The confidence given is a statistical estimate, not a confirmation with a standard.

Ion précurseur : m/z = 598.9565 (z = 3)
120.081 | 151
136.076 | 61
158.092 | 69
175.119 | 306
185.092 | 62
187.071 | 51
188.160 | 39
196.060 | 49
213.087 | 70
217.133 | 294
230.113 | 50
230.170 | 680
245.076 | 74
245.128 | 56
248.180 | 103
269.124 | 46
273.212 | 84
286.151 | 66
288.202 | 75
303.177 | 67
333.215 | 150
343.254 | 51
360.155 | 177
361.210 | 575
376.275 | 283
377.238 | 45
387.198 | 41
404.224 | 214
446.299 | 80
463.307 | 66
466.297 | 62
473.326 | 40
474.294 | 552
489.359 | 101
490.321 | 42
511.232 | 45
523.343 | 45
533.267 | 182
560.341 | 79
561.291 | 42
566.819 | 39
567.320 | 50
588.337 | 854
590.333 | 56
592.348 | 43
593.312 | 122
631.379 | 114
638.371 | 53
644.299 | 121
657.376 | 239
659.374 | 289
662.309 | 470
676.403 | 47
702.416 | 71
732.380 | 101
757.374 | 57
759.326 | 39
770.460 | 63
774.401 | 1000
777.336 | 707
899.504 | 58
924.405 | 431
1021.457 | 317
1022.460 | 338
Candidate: [TMT6plex]-MLNADPFDEETQR (firm, 99%)
Modified residues: a TMT 6/10/11-plex tag on the N-terminus | Elemental formula: C73[13C]4H120N19[15N]O27S | Monoisotopic mass: 1793.8457 Da | Cleavages seen: 12 of 12 | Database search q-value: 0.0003 | Precursor neutral mass: 1793.848 Da
Assignments: 120.081 (immonium F), 158.092 (y1-NH3), 175.119 (y1), 185.092 (internal-DP-CO), 187.071 (internal-AD), 213.087 (internal-DP), 217.133 (internal-PF-CO), 230.113 (internal-TQ), 230.170 (tag ion), 245.076 (internal-DE), 245.128 (internal-PF), 286.151 (y2-NH3), 303.177 (y2), 333.215 (a1), 360.155 (internal-DPF), 361.210 (b1), 387.198 (y3-NH3), 404.224 (y3), 446.299 (a2), 474.294 (b2), 511.232 (y8²⁺), 533.267 (y4), 560.341 (a3), 588.337 (b3), 631.379 (a4), 644.299 (y5-H2O), 659.374 (b4), 662.309 (y5), 757.374 (b5-NH3), 759.326 (y6-H2O), 774.401 (b5), 777.336 (y6), 924.405 (y7), 1021.457 (y8), 1022.460 (y8+i)

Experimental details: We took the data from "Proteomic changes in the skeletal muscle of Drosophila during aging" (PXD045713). Sampled organism(s): Drosophila melanogaster. The sample: run type: fraction series; strain: w1118; material: thorax (skeletal muscle), male; mixed conditions: age 1 week and 8 weeks; fraction: 10. Digest: trypsin. Precursors were fragmented using HCD; instrument: Orbitrap Fusion.